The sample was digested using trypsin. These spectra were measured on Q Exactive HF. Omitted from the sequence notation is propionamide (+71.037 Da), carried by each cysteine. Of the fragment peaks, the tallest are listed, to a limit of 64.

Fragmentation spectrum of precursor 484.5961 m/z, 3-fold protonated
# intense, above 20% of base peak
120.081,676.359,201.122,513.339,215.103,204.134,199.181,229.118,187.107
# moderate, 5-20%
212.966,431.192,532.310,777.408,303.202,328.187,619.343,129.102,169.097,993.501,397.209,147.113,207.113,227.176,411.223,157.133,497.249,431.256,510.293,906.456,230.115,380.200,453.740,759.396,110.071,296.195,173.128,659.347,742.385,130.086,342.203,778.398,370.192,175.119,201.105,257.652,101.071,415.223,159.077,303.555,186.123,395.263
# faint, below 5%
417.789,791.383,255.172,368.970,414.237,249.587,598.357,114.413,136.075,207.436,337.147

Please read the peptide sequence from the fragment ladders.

Precursor at m/z 484.5961 and 3+, hence neutral mass 1450.766 Da.

With water plus a proton (19.018) as the starting point, the y ladder from the C-terminus reads:
y1 147.113: +128.095 = K
y2 204.134: +57.021 = G
y3 303.202: +99.068 = V
y4 431.256: +128.054 = Q
y5 532.310: +101.054 = T
y6 619.343: +87.033 = S
y7 676.359: +57.016 = G
y8 777.408: +101.049 = T
Remaining mass between the last y ion and MH+: 674.37 = a stretch that the mass alone does not identify

b series, N-terminal residue first, counted from a proton (1.007):
b2 215.103: +214.096 = perhaps D + V (order unknown)
b3 328.187: +113.084 = L/I

Between the cleavages of b 328.187 and y 777.408, by the precursor mass: 347.19 = a stretch that the mass alone does not identify

Partial sequence: <214.096>L<347.19>TGSTQVGK. Read L as L or I.

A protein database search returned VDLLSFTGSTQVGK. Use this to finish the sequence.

214.096 Da is VD, whose residues add up to 214.095.
347.19 Da is LSF, whose residues add up to 347.185.
Peptide mass: 1450.767 Da (calculated).

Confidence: 0.99
Peak identities: 101.071 = Q immonium | 120.081 = F immonium | 129.102 = y1-H2O | 130.086 = y1-NH3 | 147.113 = y1 | 159.077 = TG internal | 173.128 = LS-CO internal | 186.123 = y2-H2O | 187.107 = a2 | 199.181 = LL-CO internal | 201.122 = LS internal | 204.134 = y2 | 215.103 = b2 | 227.176 = LL internal | 229.118 = DL internal | 230.115 = TQ internal | 257.652 = y5-H2O 2+ | 303.202 = y3 | 328.187 = b3 | 342.203 = DLL internal | 380.200 = y8-H2O 2+ | 414.237 = y4-NH3 | 431.256 = y4 | 453.740 = y9-H2O 2+ | 497.249 = y10-H2O 2+ | 510.293 = b5-H2O | 532.310 = y5 | 619.343 = y6 | 676.359 = y7 | 759.396 = y8-H2O | 777.408 = y8 | 906.456 = y9-H2O | 993.501 = y10-H2O